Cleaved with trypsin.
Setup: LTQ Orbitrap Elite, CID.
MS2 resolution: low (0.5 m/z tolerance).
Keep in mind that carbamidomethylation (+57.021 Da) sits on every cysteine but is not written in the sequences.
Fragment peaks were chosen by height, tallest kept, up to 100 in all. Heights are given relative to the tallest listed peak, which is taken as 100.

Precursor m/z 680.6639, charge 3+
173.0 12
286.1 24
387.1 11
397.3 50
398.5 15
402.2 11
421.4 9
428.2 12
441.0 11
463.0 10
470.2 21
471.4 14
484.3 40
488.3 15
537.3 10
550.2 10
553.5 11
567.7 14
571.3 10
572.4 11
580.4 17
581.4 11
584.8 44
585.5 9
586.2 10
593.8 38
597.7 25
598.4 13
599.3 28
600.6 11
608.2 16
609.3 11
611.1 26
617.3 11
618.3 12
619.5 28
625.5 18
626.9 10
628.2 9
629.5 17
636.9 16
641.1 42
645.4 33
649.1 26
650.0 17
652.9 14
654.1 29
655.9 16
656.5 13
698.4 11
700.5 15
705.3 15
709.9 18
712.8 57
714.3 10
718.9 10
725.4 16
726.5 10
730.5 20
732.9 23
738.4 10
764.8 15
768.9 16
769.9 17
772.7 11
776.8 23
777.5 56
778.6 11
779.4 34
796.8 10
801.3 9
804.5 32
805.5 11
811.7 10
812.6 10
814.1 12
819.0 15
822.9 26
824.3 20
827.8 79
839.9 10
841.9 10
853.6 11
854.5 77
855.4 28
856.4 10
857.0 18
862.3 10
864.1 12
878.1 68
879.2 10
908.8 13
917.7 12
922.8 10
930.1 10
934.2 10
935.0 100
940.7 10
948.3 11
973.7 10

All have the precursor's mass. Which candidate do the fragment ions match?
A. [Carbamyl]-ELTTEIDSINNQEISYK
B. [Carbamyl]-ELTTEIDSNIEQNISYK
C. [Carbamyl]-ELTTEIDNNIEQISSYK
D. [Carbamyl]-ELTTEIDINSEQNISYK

[Carbamyl]-ELTTEIDNNIEQISSYK, candidate C.

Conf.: 90%
Identified fragments: 173.0 -> b1; 286.1 -> b2; 397.3 -> y3; 398.5 -> y3 M+1; 484.3 -> y4; 488.3 -> b4; 537.3 -> b9^2+; 580.4 -> y5-NH3; 584.8 -> b10-H2O^2+; 593.8 -> b10^2+; 598.4 -> y10^2+; 599.3 -> b5-H2O; 617.3 -> b5; 655.9 -> y11^2+; 712.8 -> y12^2+; 725.4 -> y6; 827.8 -> y14^2+; 854.5 -> y7; 855.4 -> y7 M+1; 878.1 -> y15^2+